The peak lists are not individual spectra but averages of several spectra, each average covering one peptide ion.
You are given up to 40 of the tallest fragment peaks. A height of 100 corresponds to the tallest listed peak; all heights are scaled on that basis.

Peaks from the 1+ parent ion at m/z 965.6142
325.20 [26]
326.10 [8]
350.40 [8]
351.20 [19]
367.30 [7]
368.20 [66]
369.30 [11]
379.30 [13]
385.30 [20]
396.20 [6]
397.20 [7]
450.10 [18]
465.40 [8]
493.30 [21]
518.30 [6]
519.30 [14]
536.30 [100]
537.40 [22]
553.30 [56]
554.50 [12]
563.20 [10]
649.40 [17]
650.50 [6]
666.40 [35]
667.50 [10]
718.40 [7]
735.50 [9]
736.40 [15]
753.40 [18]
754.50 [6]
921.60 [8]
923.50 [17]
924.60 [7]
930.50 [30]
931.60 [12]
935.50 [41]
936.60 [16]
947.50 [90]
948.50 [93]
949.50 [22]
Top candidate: VISLPAPLR
How sure: very high, 99%
Calculated mass: 964.6070 Da
Matched intensity: 65%
Backbone bonds with an ion: 2 of 8
Protein: Anaerobic glycerol-3-phosphate dehydrogenase subunit A (glpA, P0A9C0)
Protein's organism: Escherichia coli
Order taken from the database: V1-I2, L4-R9
Fragment ions: {"367.30": "y3-H2O", "368.20": "y3-NH3", "369.30": "y3-NH3 13C", "385.30": "y3 or a4", "536.30": "y5-NH3", "537.40": "y5-NH3 13C", "553.30": "y5 or a6", "563.20": "b6-H2O", "649.40": "y6-NH3", "650.50": "y6-NH3 13C", "666.40": "y6", "667.50": "y6 13C", "735.50": "y7-H2O", "736.40": "y7-NH3", "753.40": "y7", "754.50": "y7 13C", "947.50": "p-H2O", "948.50": "p-NH3"}

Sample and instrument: Source species: Escherichia coli. Ion dissociation was performed by CID. Expect fragment mass errors of up to 0.5 m/z.